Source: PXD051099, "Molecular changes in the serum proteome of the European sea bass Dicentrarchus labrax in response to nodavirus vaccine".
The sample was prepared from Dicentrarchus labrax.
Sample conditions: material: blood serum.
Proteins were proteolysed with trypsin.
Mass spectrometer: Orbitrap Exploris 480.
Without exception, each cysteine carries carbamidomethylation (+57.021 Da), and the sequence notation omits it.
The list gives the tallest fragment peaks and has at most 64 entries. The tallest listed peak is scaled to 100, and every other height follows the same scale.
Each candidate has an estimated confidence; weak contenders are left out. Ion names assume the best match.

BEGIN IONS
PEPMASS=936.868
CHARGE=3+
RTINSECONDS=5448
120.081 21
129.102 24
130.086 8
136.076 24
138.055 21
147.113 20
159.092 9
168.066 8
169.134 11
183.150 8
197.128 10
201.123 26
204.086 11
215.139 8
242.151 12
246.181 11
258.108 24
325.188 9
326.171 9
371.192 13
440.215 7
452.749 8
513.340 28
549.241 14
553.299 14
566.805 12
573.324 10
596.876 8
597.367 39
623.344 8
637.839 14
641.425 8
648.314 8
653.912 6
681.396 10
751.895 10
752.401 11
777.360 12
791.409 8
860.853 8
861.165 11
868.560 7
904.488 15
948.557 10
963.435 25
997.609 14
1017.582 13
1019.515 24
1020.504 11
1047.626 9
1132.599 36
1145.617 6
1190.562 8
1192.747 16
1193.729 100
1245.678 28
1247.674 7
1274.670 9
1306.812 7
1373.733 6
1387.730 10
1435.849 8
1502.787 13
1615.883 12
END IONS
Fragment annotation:
  147.113 y1+ +K
  246.181 y2+ +V
  513.340 y5+ +PAV
  868.560 y8+ +NLK
  997.609 y9+ +Q[+0.9840]
  1193.729 y11+ +PV
  597.367 y11++
  1306.812 y12+ +L
  653.912 y12++
  1435.849 y13+ +E
  326.171 b3+ +DIP
  553.299 b5+ +IN
  1019.515 b9+
  1132.599 b10+ +L
  566.805 b10++
  1245.678 b11+ +I
  623.344 b11++
  1373.733 b12+ +Q
  1502.787 b13+ +E
  751.895 b13++
  1615.883 b14+ +L
  129.102 y1-H2O+
  130.086 y1-NH3+
  201.123 a2+
  169.134 internal PV-CO
  197.128 internal PV
  242.151 internal IQ
  258.108 internal QE
  325.188 internal PIN
  371.192 internal IQE
  440.215 internal PVQ[+0.9840]N
  681.396 internal PVQ[+0.9840]NLK
  752.401 b13++ 13C
Best match: DIPINHSLELIQELPVQ[+0.9840]NLKPAVVK
ID confidence: strong
Mods: deamidation on Q17 | Explained intensity: 62% | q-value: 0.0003 | Order not fixed by the main ion series: D1-P3, I4-N5, H6-E9, P15-V16, N18-K20, P21-V23